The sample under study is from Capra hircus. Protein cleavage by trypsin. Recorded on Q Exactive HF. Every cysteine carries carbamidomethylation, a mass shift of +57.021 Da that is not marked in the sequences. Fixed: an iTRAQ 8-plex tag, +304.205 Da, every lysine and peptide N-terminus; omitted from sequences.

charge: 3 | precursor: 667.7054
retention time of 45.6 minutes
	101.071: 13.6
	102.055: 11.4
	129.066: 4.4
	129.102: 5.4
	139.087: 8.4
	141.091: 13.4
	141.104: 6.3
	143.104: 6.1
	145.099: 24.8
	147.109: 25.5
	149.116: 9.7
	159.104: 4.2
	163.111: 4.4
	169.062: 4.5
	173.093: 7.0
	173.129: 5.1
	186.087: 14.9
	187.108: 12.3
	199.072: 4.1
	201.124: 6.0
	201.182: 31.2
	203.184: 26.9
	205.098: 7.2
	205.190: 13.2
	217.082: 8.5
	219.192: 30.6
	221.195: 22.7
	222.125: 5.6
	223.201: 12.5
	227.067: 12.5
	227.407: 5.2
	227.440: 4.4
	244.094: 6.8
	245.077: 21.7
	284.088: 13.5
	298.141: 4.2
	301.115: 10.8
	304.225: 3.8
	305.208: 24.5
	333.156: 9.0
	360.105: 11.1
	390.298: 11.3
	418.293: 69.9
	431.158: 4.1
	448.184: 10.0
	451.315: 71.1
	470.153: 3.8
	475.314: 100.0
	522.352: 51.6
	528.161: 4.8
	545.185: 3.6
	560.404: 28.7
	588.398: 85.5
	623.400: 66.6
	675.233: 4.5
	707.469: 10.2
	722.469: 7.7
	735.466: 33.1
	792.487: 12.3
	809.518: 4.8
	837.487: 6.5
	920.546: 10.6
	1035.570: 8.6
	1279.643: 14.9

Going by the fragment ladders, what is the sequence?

Charge 3+ and m/z 667.7054 put the neutral mass of the precursor at 2000.094 Da.

y series read C-terminus first; origin at water plus a proton (19.018):
y1 451.315: +432.297 = K(+304.21)
y2 522.352: +71.037 = A
y3 623.400: +101.048 = T
y4 722.469: +99.069 = V
y5 837.487: +115.018 = D
MH+ exceeds the last y ion by 1163.61, corresponding to a stretch of undetermined residues

The b ions, taken from the N-terminus, build up from a proton (1.007):
b1 418.293: +417.286 = L/I with the terminal +304.21
b2 475.314: +57.021 = G
b3 588.398: +113.084 = L/I
b4 735.466: +147.068 = F
b5 792.487: +57.021 = G
b6 920.546: +128.059 = Q
b7 1035.570: +115.024 = D
b9 1279.643: +244.073 = possibly D + E, or M(+15.99) + P (order not shown)

From b 1035.570, y 837.487 and the neutral mass: 129.05 = E

The peptide assignment is IGIFGQDEDVTAK, for which the calculated mass is 2000.104 Da. The steps do not tell L from I, so the letters chosen there are not shown by the ladders.

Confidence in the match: 99%
Marked peaks:
101.071	imm. Q
102.055	imm. E
173.093	internal-TA
173.129	internal-VT-CO
186.087	internal-GQ
201.124	internal-VT
205.098	internal-FG
217.082	internal-DE-CO
227.067	internal-DE-H2O
244.094	internal-QD
245.077	internal-DE
301.115	internal-GQD
305.208	cleaved tag
333.156	internal-FGQ
360.105	internal-DED
390.298	a1
418.293	b1
451.315	y1
475.314	b2
522.352	y2
560.404	a3
588.398	b3
623.400	y3
707.469	a4
722.469	y4
735.466	b4
792.487	b5
837.487	y5
920.546	b6
1035.570	b7
1279.643	b9